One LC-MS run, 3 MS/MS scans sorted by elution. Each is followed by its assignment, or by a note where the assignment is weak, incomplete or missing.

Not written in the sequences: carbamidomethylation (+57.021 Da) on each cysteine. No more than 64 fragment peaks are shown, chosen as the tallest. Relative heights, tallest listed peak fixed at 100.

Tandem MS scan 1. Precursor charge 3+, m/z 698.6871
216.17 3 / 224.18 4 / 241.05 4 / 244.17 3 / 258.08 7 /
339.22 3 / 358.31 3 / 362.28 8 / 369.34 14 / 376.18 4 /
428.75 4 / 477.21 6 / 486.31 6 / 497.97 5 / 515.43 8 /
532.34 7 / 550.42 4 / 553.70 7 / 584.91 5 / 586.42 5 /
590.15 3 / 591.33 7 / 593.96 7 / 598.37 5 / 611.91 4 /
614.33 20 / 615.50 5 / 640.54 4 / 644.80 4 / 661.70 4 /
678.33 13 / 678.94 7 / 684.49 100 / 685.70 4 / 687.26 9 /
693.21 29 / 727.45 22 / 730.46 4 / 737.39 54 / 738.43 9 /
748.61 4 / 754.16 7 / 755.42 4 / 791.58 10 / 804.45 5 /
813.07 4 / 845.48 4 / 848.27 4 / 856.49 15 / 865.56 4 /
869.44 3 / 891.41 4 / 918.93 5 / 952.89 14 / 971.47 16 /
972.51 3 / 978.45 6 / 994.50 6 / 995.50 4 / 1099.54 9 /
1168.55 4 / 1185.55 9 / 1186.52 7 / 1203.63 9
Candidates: {"TREQVLEDQSK(carb)PYDSKK": 0.90}
Molecular formula: C88H144N26O33
Intensity explained: 51%
Protein match: Myosin-4 (unc-54, P02566)
Position in protein: 15-31
Stretches of unproven order: T1-R2, E3-V5, P12-D14, S15-K17
Peak labels:
216.17 3 = n/a / 224.18 4 = n/a / 241.05 4 = n/a / 244.17 3 = n/a / 258.08 7 = n/a /
339.22 3 = n/a / 358.31 3 = n/a / 362.28 8 = y3 / 369.34 14 = n/a / 376.18 4 = n/a /
428.75 4 = b7++ / 477.21 6 = n/a / 486.31 6 = b8++ / 497.97 5 = n/a / 515.43 8 = n/a /
532.34 7 = n/a / 550.42 4 = b9++ / 553.70 7 = n/a / 584.91 5 = n/a / 586.42 5 = n/a /
590.15 3 = n/a / 591.33 7 = n/a / 593.96 7 = b10++ / 598.37 5 = n/a / 611.91 4 = n/a /
614.33 20 = b5 / 615.50 5 = b5 M+1 / 640.54 4 = n/a / 644.80 4 = n/a / 661.70 4 = n/a /
678.33 13 = n/a / 678.94 7 = n/a / 684.49 100 = y11++ / 685.70 4 = n/a / 687.26 9 = n/a /
693.21 29 = n/a / 727.45 22 = b6 / 730.46 4 = n/a / 737.39 54 = y6 / 738.43 9 = y6 M+1 /
748.61 4 = n/a / 754.16 7 = n/a / 755.42 4 = n/a / 791.58 10 = n/a / 804.45 5 = n/a /
813.07 4 = n/a / 845.48 4 = n/a / 848.27 4 = n/a / 856.49 15 = b7 / 865.56 4 = n/a /
869.44 3 = n/a / 891.41 4 = y7-NH3 / 918.93 5 = y15++ / 952.89 14 = n/a / 971.47 16 = b8 /
972.51 3 = b8 M+1 / 978.45 6 = y8-NH3 / 994.50 6 = n/a / 995.50 4 = n/a / 1099.54 9 = b9 /
1168.55 4 = b10-H2O / 1185.55 9 = n/a / 1186.52 7 = n/a / 1203.63 9 = n/a

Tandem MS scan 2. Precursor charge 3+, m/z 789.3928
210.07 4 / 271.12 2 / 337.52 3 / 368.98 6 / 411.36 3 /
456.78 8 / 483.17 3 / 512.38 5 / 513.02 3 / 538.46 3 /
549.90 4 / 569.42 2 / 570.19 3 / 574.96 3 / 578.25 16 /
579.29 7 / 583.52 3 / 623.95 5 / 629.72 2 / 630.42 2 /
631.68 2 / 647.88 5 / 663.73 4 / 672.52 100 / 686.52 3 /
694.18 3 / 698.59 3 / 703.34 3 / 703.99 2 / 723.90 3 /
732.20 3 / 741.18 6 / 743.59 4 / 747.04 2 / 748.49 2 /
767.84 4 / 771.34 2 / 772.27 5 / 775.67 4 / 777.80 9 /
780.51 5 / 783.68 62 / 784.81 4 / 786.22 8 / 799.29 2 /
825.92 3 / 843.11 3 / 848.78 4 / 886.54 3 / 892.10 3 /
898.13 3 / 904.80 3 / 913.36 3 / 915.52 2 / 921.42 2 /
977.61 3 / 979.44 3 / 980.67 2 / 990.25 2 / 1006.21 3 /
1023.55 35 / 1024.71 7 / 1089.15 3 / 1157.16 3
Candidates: {"LRRDLEEANMN(deam)HENQLGGLR": 0.35, "LRRDLEEAN(deam)MNHENQLGGLR": 0.15}
Peak labels (top candidate):
210.07 4 = n/a / 271.12 2 = n/a / 337.52 3 = n/a / 368.98 6 = n/a / 411.36 3 = n/a /
456.78 8 = n/a / 483.17 3 = n/a / 512.38 5 = n/a / 513.02 3 = n/a / 538.46 3 = n/a /
549.90 4 = n/a / 569.42 2 = n/a / 570.19 3 = n/a / 574.96 3 = n/a / 578.25 16 = n/a /
579.29 7 = n/a / 583.52 3 = n/a / 623.95 5 = n/a / 629.72 2 = n/a / 630.42 2 = n/a /
631.68 2 = n/a / 647.88 5 = n/a / 663.73 4 = n/a / 672.52 100 = b11++ / 686.52 3 = n/a /
694.18 3 = n/a / 698.59 3 = n/a / 703.34 3 = n/a / 703.99 2 = n/a / 723.90 3 = n/a /
732.20 3 = n/a / 741.18 6 = n/a / 743.59 4 = n/a / 747.04 2 = n/a / 748.49 2 = n/a /
767.84 4 = n/a / 771.34 2 = n/a / 772.27 5 = n/a / 775.67 4 = n/a / 777.80 9 = n/a /
780.51 5 = n/a / 783.68 62 = precursor-H2O+++ / 784.81 4 = n/a / 786.22 8 = n/a / 799.29 2 = n/a /
825.92 3 = n/a / 843.11 3 = n/a / 848.78 4 = n/a / 886.54 3 = y8 / 892.10 3 = n/a /
898.13 3 = n/a / 904.80 3 = n/a / 913.36 3 = n/a / 915.52 2 = n/a / 921.42 2 = n/a /
977.61 3 = n/a / 979.44 3 = n/a / 980.67 2 = n/a / 990.25 2 = n/a / 1006.21 3 = n/a /
1023.55 35 = y9 / 1024.71 7 = y9 M+1 / 1089.15 3 = n/a / 1157.16 3 = n/a

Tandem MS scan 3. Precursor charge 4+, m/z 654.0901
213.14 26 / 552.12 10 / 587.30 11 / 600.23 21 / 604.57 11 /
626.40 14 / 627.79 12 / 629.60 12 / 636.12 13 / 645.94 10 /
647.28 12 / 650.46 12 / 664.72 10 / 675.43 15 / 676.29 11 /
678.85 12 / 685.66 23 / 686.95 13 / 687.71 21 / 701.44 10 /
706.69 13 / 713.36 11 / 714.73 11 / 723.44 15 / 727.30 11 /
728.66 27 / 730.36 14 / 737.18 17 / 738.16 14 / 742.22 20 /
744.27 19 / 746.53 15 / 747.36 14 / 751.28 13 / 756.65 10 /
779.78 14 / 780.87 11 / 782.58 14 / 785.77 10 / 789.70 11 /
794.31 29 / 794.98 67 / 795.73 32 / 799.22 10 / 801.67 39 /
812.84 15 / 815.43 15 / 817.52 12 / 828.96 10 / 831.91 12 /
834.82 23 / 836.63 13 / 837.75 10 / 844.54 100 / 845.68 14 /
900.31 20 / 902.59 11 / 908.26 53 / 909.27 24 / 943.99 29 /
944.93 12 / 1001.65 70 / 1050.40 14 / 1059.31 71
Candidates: {"LVGDLDDAQVDVERAN(deam)GVASALEKK": 0.70}
Peak labels:
213.14 26 = b2 / 552.12 10 = n/a / 587.30 11 = n/a / 600.23 21 = n/a / 604.57 11 = n/a /
626.40 14 = n/a / 627.79 12 = n/a / 629.60 12 = n/a / 636.12 13 = n/a / 645.94 10 = n/a /
647.28 12 = n/a / 650.46 12 = n/a / 664.72 10 = n/a / 675.43 15 = y6 / 676.29 11 = n/a /
678.85 12 = n/a / 685.66 23 = b13++ / 686.95 13 = n/a / 687.71 21 = y13++ / 701.44 10 = n/a /
706.69 13 = n/a / 713.36 11 = n/a / 714.73 11 = n/a / 723.44 15 = n/a / 727.30 11 = n/a /
728.66 27 = n/a / 730.36 14 = n/a / 737.18 17 = y14++ / 738.16 14 = n/a / 742.22 20 = n/a /
744.27 19 = n/a / 746.53 15 = y7 / 747.36 14 = n/a / 751.28 13 = n/a / 756.65 10 = n/a /
779.78 14 = n/a / 780.87 11 = n/a / 782.58 14 = n/a / 785.77 10 = n/a / 789.70 11 = n/a /
794.31 29 = n/a / 794.98 67 = n/a / 795.73 32 = n/a / 799.22 10 = b15++ or b8 / 801.67 39 = n/a /
812.84 15 = n/a / 815.43 15 = n/a / 817.52 12 = n/a / 828.96 10 = n/a / 831.91 12 = n/a /
834.82 23 = n/a / 836.63 13 = n/a / 837.75 10 = n/a / 844.54 100 = n/a / 845.68 14 = n/a /
900.31 20 = n/a / 902.59 11 = y9 / 908.26 53 = y17++ / 909.27 24 = n/a / 943.99 29 = n/a /
944.93 12 = n/a / 1001.65 70 = n/a / 1050.40 14 = n/a / 1059.31 71 = n/a

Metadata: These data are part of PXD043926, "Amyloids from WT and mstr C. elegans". In terms of species, the sample is from Caenorhabditis elegans. The study profiles the amyloid proteome of Caenorhabditis elegans, comparing wild-type (N2) worms with an mstr strain. Amyloids were enriched from young adult worms and analysed by bottom-up proteomics. The sample: strain: N2; genotype: wild type; material: whole worms; time: young adult; extract: amyloid enrichment (water-recovered, NaCl-precipitated insoluble fraction). Digestion protease: trypsin. The peptide ions were fragmented by HCD; the mass spectrometer was Orbitrap Fusion Lumos. Fragments were measured at unit resolution, so match them within 0.5 m/z.